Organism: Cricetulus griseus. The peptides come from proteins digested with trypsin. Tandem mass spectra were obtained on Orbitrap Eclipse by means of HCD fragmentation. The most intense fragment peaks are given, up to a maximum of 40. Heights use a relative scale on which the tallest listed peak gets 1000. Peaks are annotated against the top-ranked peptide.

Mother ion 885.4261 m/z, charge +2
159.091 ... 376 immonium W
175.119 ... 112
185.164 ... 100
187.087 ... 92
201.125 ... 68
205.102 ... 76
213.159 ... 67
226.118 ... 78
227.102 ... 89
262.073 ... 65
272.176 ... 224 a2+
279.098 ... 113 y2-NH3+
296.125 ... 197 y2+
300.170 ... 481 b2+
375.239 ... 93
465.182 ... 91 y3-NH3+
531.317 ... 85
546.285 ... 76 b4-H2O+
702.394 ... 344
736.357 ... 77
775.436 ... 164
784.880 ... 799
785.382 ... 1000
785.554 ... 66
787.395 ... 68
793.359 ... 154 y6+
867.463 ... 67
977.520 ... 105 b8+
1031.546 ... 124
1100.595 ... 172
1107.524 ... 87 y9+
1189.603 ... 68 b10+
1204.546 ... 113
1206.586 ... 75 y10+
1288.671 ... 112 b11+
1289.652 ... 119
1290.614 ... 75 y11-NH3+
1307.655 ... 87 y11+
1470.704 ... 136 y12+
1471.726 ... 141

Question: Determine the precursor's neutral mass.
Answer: 1768.838 Da = 2 × (m/z − 1.00728).

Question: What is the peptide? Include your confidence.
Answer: LWYTVDKAPDVWNY, confident, 99%

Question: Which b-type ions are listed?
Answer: b2, b8, b10 and b11.

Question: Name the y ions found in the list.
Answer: y2, y6, y9, y10, y11 and y12.